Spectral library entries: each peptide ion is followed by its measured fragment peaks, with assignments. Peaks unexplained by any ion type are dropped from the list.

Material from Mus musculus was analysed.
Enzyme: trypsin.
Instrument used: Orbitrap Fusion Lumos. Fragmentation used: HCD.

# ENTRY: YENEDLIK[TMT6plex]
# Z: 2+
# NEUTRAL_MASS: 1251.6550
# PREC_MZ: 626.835
m/z (Th)      Intensity [%] Annotation
-----------------------------------------
136.08        66            imm. Y
201.12        1             internal DL-CO
216.10        6             internal EN-CO
226.08        13            internal EN-H2O
227.07        4             internal ED-H2O
229.12        1             internal DL
230.17        24            intact tag
244.09        18            internal EN
245.08        3             internal ED
265.12        36            a2
293.11        21            b2
340.15        1             internal EDL-H2O
341.11        3             internal NED-H2O
355.12        2             internal ENE-H2O
358.16        1             internal EDL
359.12        13            internal NED
359.25        2             y1-NH3
373.14        1             internal ENE
376.28        100           y1
390.13        2             b3-NH3
407.16        7             b3
472.20        3             internal NEDL
488.16        2             internal ENED
489.36        75            y2
536.20        2             b4
602.44        47            y3
634.20        2             b5-NH3
651.23        2             b5
699.46        2             y4-H2O
717.47        43            y4
828.50        6             y5-H2O
846.51        15            y5
943.53        5             y6-NH3
960.56        18            y6
1071.59       2             y7-H2O
1072.58       2             y7-NH3
1089.60       2             y7
$$$$
Confidence: 99%

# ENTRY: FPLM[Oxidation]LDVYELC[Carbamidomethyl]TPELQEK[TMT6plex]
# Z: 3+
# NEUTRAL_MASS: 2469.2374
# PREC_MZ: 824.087
m/z (Th)      Intensity [%] Annotation
-----------------------------------------
120.08        18            imm. F
133.04        7             imm. C(cam)
136.08        20            imm. Y
230.17        44            intact tag
376.28        100           y1
486.78        6             y6(2+)
505.25        4             b4
505.32        34            y2
615.37        5             y3-H2O
616.35        9             y3-NH3
633.38        30            y3
733.36        9             b6
746.46        25            y4
804.43        4             a7
832.43        17            b7
857.49        5             y5-H2O
875.50        10            y5
931.49        4             b8-CH4SO
972.56        43            y6
995.49        8             b8
996.49        8             b8 13C
1060.54       4             b9-CH4SO
1073.60       5             y7
1124.53       8             b9
$$$$
Confidence: 90%
Other possibilities: FP[Oxidation]LMLDVYELC[Carbamidomethyl]TPELQEK[TMT6plex]: 5%

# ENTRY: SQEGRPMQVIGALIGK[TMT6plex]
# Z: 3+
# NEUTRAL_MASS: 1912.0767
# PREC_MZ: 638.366
m/z (Th)      Intensity [%] Annotation
-----------------------------------------
157.13        2             internal AL-CO
171.11        3             internal IG
185.13        2             internal AL
201.11        2             internal PM-CO
216.10        11            b2
229.10        3             internal PM
230.17        24            intact tag
242.15        7             internal IGA
270.18        2             internal VIG
345.14        3             b3
357.16        5             internal PMQ
376.28        29            y1
433.30        100           y2
456.23        2             internal PMQV
457.71        12            b8(2+)
498.24        2             b9-H2O(2+)
507.25        8             b9(2+)
546.38        57            y3
558.26        5             b5
659.46        12            y4
730.50        4             y5
786.35        3             b7
787.52        21            y6
886.42        6             a8
900.60        2             y7
914.41        20            b8
985.49        17            a9
986.49        21            a9 13C
1013.48       17            b9
1014.48       20            b9 13C
1183.58       5             b11
1226.63       11            a12
1254.62       9             b12
1339.71       6             a13
1367.70       2             b13
$$$$
Confidence: 99%

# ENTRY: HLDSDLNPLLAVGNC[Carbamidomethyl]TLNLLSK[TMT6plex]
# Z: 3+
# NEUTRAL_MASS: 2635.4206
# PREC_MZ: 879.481
m/z (Th)      Intensity [%] Annotation
-----------------------------------------
133.04        2             imm. C(cam)
183.11        2             internal LS-H2O
183.15        7             internal PL-CO
185.13        2             internal LA
200.14        3             internal LN-CO
201.12        2             internal LS
211.14        5             internal PL
215.14        2             internal TL
223.16        7             a2
228.13        5             internal LN
230.17        21            intact tag
251.15        8             b2
275.08        2             internal NC[Carbamidomethyl]
324.23        4             internal PLL
325.19        2             internal LNP
329.18        2             internal TLN
332.10        3             internal GNC[Carbamidomethyl]
341.22        2             internal LNL
348.17        2             b3-H2O
366.18        3             b3
376.28        31            y1
395.26        4             internal PLLA
398.18        7             b7(2+)
438.20        3             b8-NH3(2+)
445.30        2             y2-H2O
446.71        14            b8(2+)
463.31        48            y2
494.74        2             b9-NH3(2+)
503.25        8             b9(2+)
550.23        3             b5-H2O
559.80        7             b10(2+)
568.24        14            b5
576.39        48            y3
653.32        4             a6
663.31        4             b6-H2O
681.32        15            b6
689.48        18            y4
767.37        5             a7
777.35        7             b7-H2O
778.34        6             b7-NH3
786.49        4             y5-NH3
795.36        100           b7
803.52        27            y5
892.42        4             b8
899.58        2             y6-NH3
916.60        11            y6
977.50        8             a9
987.49        2             b9-H2O
988.47        3             b9-NH3
1005.50       27            b9
1017.65       10            y7
1090.59       3             a10
1118.58       15            b10
1161.62       2             a11
1172.59       2             b11-NH3
1177.68       4             y8
1189.62       16            b11
1274.70       2             y9-NH3
1288.69       7             b12
1291.72       3             y9
1331.72       4             y10-NH3
1348.75       15            y10
1447.81       5             y11
1518.85       4             y12
$$$$
Confidence: 99%

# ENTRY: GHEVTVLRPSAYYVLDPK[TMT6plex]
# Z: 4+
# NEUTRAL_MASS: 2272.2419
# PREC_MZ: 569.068
m/z (Th)      Intensity [%] Annotation
-----------------------------------------
136.08        35            imm. Y
167.09        5             a2
185.09        2             internal PS
185.16        2             internal VL-CO
195.09        24            b2
201.12        2             internal VT
213.16        1             internal VL
229.12        3             internal EV
230.17        9             intact tag
237.17        23            y2(2+)
294.68        1             y3(2+)
306.12        4             b3-H2O
324.13        21            b3
328.19        1             internal VLD
376.28        32            y1
395.20        2             a4
423.20        6             b4
446.75        2             b8(2+)
473.33        100           y2
506.24        2             b5-H2O
524.25        2             b5
538.80        2             b10(2+)
565.31        2             b11-H2O(2+)
574.32        14            b11(2+)
588.36        11            y3
605.31        2             b6-H2O
623.32        2             b6
646.84        2             b12-H2O(2+)
655.85        17            b12(2+)
701.44        5             y4
728.37        1             b13-H2O(2+)
736.40        2             b7
737.38        7             b13(2+)
892.50        5             b8
1119.63       3             a11
1147.62       8             b11
1282.69       7             a12
1310.69       14            b12
1445.75       5             a13
1473.75       5             b13
$$$$
Confidence: 99%